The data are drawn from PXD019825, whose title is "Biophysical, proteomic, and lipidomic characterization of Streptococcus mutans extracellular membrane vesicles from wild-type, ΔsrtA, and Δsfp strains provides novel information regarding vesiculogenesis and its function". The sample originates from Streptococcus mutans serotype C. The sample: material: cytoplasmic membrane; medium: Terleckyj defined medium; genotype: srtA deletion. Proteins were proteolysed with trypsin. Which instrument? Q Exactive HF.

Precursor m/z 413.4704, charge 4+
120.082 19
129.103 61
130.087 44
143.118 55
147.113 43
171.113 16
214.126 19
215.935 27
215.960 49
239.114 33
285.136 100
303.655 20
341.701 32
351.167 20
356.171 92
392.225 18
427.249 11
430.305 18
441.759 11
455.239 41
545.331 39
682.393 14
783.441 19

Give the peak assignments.
147.113 -> y1; 430.305 -> y4; 545.331 -> y5; 682.393 -> y6; 341.701 -> y6(2+); 783.441 -> y7; 392.225 -> y7(2+); 441.759 -> y8(2+); 285.136 -> b2; 356.171 -> b3; 455.239 -> b4; 129.103 -> y1-H2O; 130.087 -> y1-NH3; 427.249 -> a4; 143.118 -> internal AV-CO; 171.113 -> internal AV; 239.114 -> internal TH; 120.082 -> Imm-F

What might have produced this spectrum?
FHAVENAVTHN[+0.9840]GLLK
Confidence in the match: 99%

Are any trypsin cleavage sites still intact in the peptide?
None.

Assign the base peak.
The signal at m/z 285.136 corresponds to b2, namely the first 2 residues (FH), charge 1+.

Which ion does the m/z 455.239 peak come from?
At m/z 455.239 the ion is b4, which denotes the first 4 residues (FHAV), charge 1+.